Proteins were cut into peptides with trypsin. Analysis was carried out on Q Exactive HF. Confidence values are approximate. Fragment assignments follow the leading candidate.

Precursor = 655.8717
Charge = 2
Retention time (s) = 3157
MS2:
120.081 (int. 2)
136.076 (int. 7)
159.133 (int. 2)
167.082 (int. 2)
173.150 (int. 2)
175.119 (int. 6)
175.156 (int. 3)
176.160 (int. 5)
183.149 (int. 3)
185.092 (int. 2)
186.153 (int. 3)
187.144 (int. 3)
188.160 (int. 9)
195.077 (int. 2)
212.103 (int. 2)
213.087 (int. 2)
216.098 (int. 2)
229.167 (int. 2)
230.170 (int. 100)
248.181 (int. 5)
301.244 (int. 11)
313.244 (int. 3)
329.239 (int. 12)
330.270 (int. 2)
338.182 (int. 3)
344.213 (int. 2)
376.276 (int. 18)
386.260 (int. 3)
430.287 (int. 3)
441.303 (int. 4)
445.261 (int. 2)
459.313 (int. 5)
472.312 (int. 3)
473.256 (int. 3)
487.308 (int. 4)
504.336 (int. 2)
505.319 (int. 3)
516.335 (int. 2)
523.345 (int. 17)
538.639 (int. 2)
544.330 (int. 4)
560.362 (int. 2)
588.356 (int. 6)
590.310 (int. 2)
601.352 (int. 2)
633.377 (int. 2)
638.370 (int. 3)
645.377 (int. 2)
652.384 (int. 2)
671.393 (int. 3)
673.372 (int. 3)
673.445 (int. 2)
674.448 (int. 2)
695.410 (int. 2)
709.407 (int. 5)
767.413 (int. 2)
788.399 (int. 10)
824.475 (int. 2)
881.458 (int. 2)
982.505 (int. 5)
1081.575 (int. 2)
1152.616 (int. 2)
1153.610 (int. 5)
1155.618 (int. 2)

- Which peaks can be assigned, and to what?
  - immonium F, 120.081
- tag ion, 230.170
- a1+, 301.244
- b1+, 329.239
- y1+, 376.276
- b2+, 430.287
- a3+, 516.335
- y2+, 523.345
- b3+, 544.330
- y3+, 638.370
- a4+, 645.377
- b4+, 673.372
- y4+, 767.413
- b5+, 788.399
- y5+, 881.458
- y6+, 982.505

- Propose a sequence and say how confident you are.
  (tmt)-VTNEDFK(tmt) (confidence 0.99)

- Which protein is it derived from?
  26S proteasome regulatory subunit 4 (Psmc1, P62192), residues 414 to 420.

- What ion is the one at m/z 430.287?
  mz=430.287; ion=b2+; description=the first 2 residues (VT), charge 1+

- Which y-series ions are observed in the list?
  y1, y2, y3, y4, y5 and y6.